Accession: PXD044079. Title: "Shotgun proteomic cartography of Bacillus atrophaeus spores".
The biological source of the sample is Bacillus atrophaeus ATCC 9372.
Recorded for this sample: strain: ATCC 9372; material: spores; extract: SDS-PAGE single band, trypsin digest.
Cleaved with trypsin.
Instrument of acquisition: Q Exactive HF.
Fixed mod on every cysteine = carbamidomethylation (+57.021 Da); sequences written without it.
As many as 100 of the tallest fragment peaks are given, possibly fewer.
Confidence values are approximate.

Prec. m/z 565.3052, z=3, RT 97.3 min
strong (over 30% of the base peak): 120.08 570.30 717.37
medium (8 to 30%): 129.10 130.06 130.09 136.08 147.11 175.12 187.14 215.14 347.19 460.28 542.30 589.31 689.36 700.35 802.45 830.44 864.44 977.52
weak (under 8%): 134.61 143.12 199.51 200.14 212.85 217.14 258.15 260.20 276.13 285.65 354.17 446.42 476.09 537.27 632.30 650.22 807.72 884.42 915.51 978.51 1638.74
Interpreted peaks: y1 +K = 147.11; y3 +AE = 347.19; y4 +L = 460.28; y5 +E = 589.31; y7 +FQ = 864.44; b5 = 570.30; b5²⁺ = 285.65; b6 +F = 717.37; b7 +L = 830.44; b8 +F = 977.52; y1-H2O = 129.10; y1-NH3 = 130.09; y2-H2O = 258.15; y2-NH3²⁺ = 130.06; b6-NH3 = 700.35; a5 = 542.30; a7 = 802.45; int FQ = 276.13; imm. F = 120.08
Matches:
  RLGNEFLFQELAEK, probability 90%
Modifications: none
Molecular formula: C77H120N20O23
Theoretical neutral mass: 1692.8835 Da
Bond coverage: 8 of 13
From protein: Iron-sulfur-binding reductase (BATR1942_16550, A0ABN3ZG55)
Position in protein: 537-550
Protein's organism: Bacillus atrophaeus
Measured neutral mass: 1692.894 Da
Order taken from the database: R1-E5, A12-E13